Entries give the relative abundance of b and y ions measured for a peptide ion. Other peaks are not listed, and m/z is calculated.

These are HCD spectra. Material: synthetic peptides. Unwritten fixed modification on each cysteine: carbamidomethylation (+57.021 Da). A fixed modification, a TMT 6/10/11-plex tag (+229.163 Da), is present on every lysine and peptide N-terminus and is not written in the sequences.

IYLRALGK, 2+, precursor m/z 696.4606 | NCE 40
mz 376.276 intensity 999 <y1>;
mz 343.254 intensity 969 <b1>;
mz 506.318 intensity 759 <b2>;
mz 617.418 intensity 599 <y4>;
mz 433.297 intensity 500 <y2>;
mz 619.402 intensity 440 <b3>;
mz 546.381 intensity 420 <y3>;
mz 1049.667 intensity 250 <y7>;
mz 775.503 intensity 240 <b4>;
mz 525.337 intensity 120 <y7++>;
mz 388.255 intensity 80 <b4++>;
mz 443.805 intensity 80 <y6++>;
mz 387.263 intensity 70 <y5++>

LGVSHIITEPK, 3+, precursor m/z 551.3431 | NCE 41
mz 586.376 intensity 999 <b4>;
mz 473.328 intensity 949 <y2>;
mz 362.221 intensity 430 <b5++>;
mz 499.344 intensity 330 <b3>;
mz 723.435 intensity 280 <b5>;
mz 703.419 intensity 200 <y4>;
mz 376.276 intensity 190 <y1>;
mz 816.503 intensity 120 <y5>;
mz 400.276 intensity 110 <b2>;
mz 418.763 intensity 60 <b6++>;
mz 602.371 intensity 60 <y3>;
mz 343.254 intensity 50 <b1>;
mz 237.168 intensity 30 <y2++>;
mz 836.519 intensity 20 <b6>;
mz 929.587 intensity 10 <y6>

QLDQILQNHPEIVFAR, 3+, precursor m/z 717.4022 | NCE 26
mz 831.472 intensity 999 <y7>;
mz 660.367 intensity 559 <b9++>;
mz 827.482 intensity 260 <b5>;
mz 1182.668 intensity 190 <b8>;
mz 714.398 intensity 180 <b4>;
mz 586.340 intensity 170 <b3>;
mz 940.567 intensity 170 <b6>;
mz 484.769 intensity 120 <y8++>;
mz 1082.574 intensity 120 <y9>;
mz 782.933 intensity 110 <y13++>;
mz 968.531 intensity 110 <y8>;
mz 416.240 intensity 100 <y7++>;
mz 879.491 intensity 100 <b13++>;
mz 988.544 intensity 100 <b15++>;
mz 175.119 intensity 90 <y1>;
mz 1068.625 intensity 90 <b7>;
mz 541.791 intensity 80 <y9++>;
mz 662.362 intensity 80 <y11++>;
mz 829.957 intensity 70 <b12++>;
mz 953.025 intensity 70 <b14++>;
mz 605.377 intensity 60 <y5>;
mz 605.820 intensity 60 <y10++>;
mz 773.415 intensity 60 <b11++>;
mz 358.229 intensity 40 <b1>;
mz 708.893 intensity 40 <b10++>;
mz 393.224 intensity 30 <y3>;
mz 492.293 intensity 30 <y4>;
mz 840.447 intensity 30 <y14++>;
mz 246.156 intensity 20 <y2>;
mz 120.081 intensity 10 <immonium F>

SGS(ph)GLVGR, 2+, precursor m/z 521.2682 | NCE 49
mz 175.119 intensity 999 <y1>;
mz 232.140 intensity 330 <y2>;
mz 317.202 intensity 250 <b1>;
mz 331.209 intensity 210 <y3>;
mz 374.224 intensity 140 <b2>;
mz 444.293 intensity 50 <y4>

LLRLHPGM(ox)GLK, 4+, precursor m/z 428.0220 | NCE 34
mz 431.795 intensity 999 <b5++>;
mz 376.276 intensity 809 <y1>;
mz 508.832 intensity 250 <b7++>;
mz 339.557 intensity 220 <b7+++>;
mz 546.381 intensity 210 <y3>;
mz 610.860 intensity 170 <b9++>;
mz 388.569 intensity 100 <b8+++>;
mz 424.249 intensity 100 <y6++>;
mz 489.360 intensity 90 <y2>;
mz 407.576 intensity 70 <b9+++>;
mz 582.350 intensity 50 <b8++>;
mz 306.723 intensity 40 <b3++>;
mz 288.199 intensity 30 <b5+++>;
mz 320.550 intensity 30 <b6+++>;
mz 343.254 intensity 20 <b1>;
mz 363.265 intensity 20 <b4++>;
mz 480.321 intensity 20 <b6++>;
mz 750.438 intensity 20 <y5>;
mz 245.184 intensity 10 <y2++>;
mz 347.212 intensity 10 <y4++>;
mz 456.338 intensity 10 <b2>;
mz 693.417 intensity 10 <y4>;
mz 725.523 intensity 10 <b4>;
mz 862.582 intensity 10 <b5>

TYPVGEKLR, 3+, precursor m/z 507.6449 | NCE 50
mz 494.281 intensity 999 <b2>;
mz 331.218 intensity 859 <b1>;
mz 175.119 intensity 619 <y1>;
mz 1027.646 intensity 150 <y7>;
mz 514.327 intensity 90 <y7++>;
mz 288.203 intensity 80 <y2>;
mz 831.525 intensity 80 <y5>;
mz 930.593 intensity 60 <y6>;
mz 690.402 intensity 50 <b4>;
mz 747.424 intensity 50 <b5>;
mz 645.461 intensity 40 <y3>;
mz 876.466 intensity 40 <b6>;
mz 323.234 intensity 30 <y3++>;
mz 591.334 intensity 30 <b3>;
mz 774.503 intensity 30 <y4>;
mz 465.800 intensity 20 <y6++>;
mz 595.858 intensity 20 <y8++>

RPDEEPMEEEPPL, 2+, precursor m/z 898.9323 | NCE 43
mz 229.155 intensity 999 <y2>;
mz 326.207 intensity 589 <y3>;
mz 598.351 intensity 250 <b3>;
mz 477.248 intensity 190 <b6++>;
mz 607.290 intensity 160 <b8++>;
mz 386.271 intensity 140 <b1>;
mz 856.436 intensity 140 <b5>;
mz 542.768 intensity 80 <b7++>;
mz 671.811 intensity 70 <b9++>;
mz 727.394 intensity 70 <b4>;
mz 1213.572 intensity 70 <b8>;
mz 1342.615 intensity 60 <b9>;
mz 736.332 intensity 40 <b10++>;
mz 1084.529 intensity 30 <b7>;
mz 1471.657 intensity 20 <b10>

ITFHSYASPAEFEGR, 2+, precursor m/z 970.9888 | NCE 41
mz 444.302 intensity 999 <b2>;
mz 343.254 intensity 839 <b1>;
mz 232.140 intensity 669 <y2>;
mz 591.370 intensity 470 <b3>;
mz 175.119 intensity 460 <y1>;
mz 508.251 intensity 440 <y4>;
mz 805.384 intensity 290 <y7>;
mz 728.429 intensity 270 <b4>;
mz 1213.548 intensity 210 <y11>;
mz 815.461 intensity 190 <b5>;
mz 892.416 intensity 170 <y8>;
mz 963.453 intensity 140 <y9>;
mz 1126.516 intensity 130 <y10>;
mz 525.284 intensity 90 <b7++>;
mz 978.525 intensity 80 <b6>;
mz 1350.607 intensity 80 <y12>;
mz 361.183 intensity 60 <y3>;
mz 708.331 intensity 60 <y6>

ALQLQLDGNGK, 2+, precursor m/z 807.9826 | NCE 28
mz 604.362 intensity 999 <y4>;
mz 1011.604 intensity 729 <b7>;
mz 542.350 intensity 370 <b3>;
mz 655.434 intensity 370 <b4>;
mz 783.493 intensity 330 <b5>;
mz 832.473 intensity 330 <y6>;
mz 301.207 intensity 320 <b1>;
mz 414.291 intensity 300 <b2>;
mz 719.389 intensity 280 <y5>;
mz 960.531 intensity 260 <y7>;
mz 1073.615 intensity 230 <y8>;
mz 1201.674 intensity 180 <y9>;
mz 896.577 intensity 150 <b6>;
mz 433.297 intensity 130 <y2>;
mz 1314.758 intensity 100 <y10>;
mz 1182.668 intensity 80 <b9>;
mz 376.276 intensity 70 <y1>;
mz 1239.689 intensity 60 <b10>;
mz 657.883 intensity 40 <y10++>